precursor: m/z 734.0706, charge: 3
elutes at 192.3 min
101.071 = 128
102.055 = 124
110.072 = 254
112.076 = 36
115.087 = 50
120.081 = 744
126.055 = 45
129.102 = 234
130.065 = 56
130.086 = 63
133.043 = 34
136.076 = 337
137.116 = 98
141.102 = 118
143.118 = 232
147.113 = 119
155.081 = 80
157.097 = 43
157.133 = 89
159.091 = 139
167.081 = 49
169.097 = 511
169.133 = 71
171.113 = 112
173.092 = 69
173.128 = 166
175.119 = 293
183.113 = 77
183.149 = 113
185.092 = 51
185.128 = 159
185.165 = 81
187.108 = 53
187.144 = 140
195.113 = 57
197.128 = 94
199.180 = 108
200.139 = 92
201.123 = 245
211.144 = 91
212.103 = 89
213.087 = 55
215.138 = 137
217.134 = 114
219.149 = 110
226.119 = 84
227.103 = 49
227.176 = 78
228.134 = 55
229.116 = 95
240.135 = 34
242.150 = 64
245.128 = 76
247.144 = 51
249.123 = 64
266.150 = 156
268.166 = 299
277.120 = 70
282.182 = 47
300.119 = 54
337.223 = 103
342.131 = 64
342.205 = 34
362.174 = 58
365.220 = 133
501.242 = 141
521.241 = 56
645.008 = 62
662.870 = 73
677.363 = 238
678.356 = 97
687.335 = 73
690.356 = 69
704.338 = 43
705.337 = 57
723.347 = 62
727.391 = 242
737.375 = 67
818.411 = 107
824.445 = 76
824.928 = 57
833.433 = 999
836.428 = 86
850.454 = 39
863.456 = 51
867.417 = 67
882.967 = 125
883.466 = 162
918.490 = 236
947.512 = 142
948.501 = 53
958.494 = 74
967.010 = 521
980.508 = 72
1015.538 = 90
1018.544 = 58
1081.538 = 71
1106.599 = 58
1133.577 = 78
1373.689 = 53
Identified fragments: [(102.055, "immonium E"), (120.081, "immonium F"), (136.076, "immonium Y"), (143.118, "a2+"), (171.113, "b2+"), (175.119, "y1+"), (266.150, "internal PPA"), (268.166, "b3+"), (337.223, "a4+"), (342.131, "internal PDE"), (365.220, "b4+"), (645.008, "y16+++"), (662.870, "y10++"), (677.363, "y17+++"), (727.391, "y11++"), (824.928, "y13-NH3++"), (833.433, "y13++"), (867.417, "y6-NH3+"), (882.967, "y14++"), (883.466, "y14++ 13C"), (918.490, "y15++"), (958.494, "y16-NH3++"), (967.010, "y16++"), (1015.538, "y17++"), (1081.538, "y8-NH3+")]
Interpretation: GLPPAVPDELLTLYFENRR [90%]
Elemental formula: C101H158N26O29 | Calculated mass: 2199.1688 Da | Precursor mass error: +9.6 ppm | Bond coverage: 8 of 18 | Protein: Protein mono-ADP-ribosyltransferase PARP10 (PARP10, Q53GL7) | Location: 17-35 | Protein's organism: Homo sapiens | Neutral mass: 2199.190 Da

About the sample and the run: Sample from Homo sapiens. Sample details: material: breast tumour tissue (FFPE) spiked with super-SILAC mix. The peptides come from proteins digested with trypsin. Fragmented using HCD.